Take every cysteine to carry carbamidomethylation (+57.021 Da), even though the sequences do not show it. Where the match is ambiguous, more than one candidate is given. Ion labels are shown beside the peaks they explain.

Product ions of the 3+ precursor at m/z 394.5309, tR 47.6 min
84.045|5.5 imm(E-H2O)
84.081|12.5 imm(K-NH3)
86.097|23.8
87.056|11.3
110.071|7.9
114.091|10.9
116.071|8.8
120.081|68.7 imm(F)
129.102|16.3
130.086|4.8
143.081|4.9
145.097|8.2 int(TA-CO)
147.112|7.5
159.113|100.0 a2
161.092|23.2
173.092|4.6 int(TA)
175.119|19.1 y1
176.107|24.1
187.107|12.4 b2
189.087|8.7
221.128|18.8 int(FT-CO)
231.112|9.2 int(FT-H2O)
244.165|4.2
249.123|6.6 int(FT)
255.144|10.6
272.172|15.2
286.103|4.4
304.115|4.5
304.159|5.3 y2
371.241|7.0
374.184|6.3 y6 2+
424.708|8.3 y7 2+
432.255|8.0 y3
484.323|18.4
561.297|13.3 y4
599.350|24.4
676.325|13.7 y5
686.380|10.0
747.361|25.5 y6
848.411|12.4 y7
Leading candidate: SVFTADEKER (0.99)
Mods: none
Mass error: -1.3 ppm
Bond coverage: 8 of 9
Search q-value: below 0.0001

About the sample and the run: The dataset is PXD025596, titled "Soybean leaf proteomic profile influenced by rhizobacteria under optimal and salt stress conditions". Taxonomy: Glycine max. Sample conditions: material: leaf; setting: growth chamber, vermiculite; time: 28 days after planting. Proteolysis: trypsin. Note that the instrument was Q Exactive HF.